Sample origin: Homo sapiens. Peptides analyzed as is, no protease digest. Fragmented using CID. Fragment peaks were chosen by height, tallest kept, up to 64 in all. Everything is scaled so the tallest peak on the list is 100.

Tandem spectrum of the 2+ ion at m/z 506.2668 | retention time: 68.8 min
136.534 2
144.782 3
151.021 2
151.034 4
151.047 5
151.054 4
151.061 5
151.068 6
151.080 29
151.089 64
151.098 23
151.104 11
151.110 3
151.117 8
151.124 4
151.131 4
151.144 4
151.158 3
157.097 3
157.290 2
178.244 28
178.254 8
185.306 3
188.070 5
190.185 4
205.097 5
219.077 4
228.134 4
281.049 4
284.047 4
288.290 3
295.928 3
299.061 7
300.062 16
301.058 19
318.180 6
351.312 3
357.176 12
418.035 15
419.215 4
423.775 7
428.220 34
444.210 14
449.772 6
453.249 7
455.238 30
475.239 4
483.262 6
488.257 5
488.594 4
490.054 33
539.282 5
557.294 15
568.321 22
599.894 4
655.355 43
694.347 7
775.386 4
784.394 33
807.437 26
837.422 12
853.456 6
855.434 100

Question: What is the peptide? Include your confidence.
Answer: GVAESIHLW - 99%

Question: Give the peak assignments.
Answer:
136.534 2 n/a
144.782 3 n/a
151.021 2 n/a
151.034 4 n/a
151.047 5 n/a
151.054 4 n/a
151.061 5 n/a
151.068 6 n/a
151.080 29 n/a
151.089 64 n/a
151.098 23 n/a
151.104 11 n/a
151.110 3 n/a
151.117 8 n/a
151.124 4 n/a
151.131 4 n/a
151.144 4 n/a
151.158 3 n/a
157.097 3 b2
157.290 2 n/a
178.244 28 n/a
178.254 8 n/a
185.306 3 n/a
188.070 5 n/a
190.185 4 n/a
205.097 5 y1
219.077 4 n/a
228.134 4 b3
281.049 4 n/a
284.047 4 n/a
288.290 3 n/a
295.928 3 n/a
299.061 7 n/a
300.062 16 n/a
301.058 19 n/a
318.180 6 y2
351.312 3 n/a
357.176 12 b4
418.035 15 n/a
419.215 4 y7-H2O^2
423.775 7 n/a
428.220 34 y7^2
444.210 14 b5
449.772 6 n/a
453.249 7 n/a
455.238 30 y3
475.239 4 n/a
483.262 6 n/a
488.257 5 n/a
488.594 4 n/a
490.054 33 n/a
539.282 5 b6-H2O
557.294 15 b6
568.321 22 y4
599.894 4 n/a
655.355 43 y5
694.347 7 b7
775.386 4 n/a
784.394 33 y6
807.437 26 b8
837.422 12 y7-H2O
853.456 6 n/a
855.434 100 y7

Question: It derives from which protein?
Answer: WD repeat-containing protein 18 (WDR18, Q9BV38), residues 98 to 106.

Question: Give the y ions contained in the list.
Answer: y1, y2, y3, y4, y5, y6 and y7.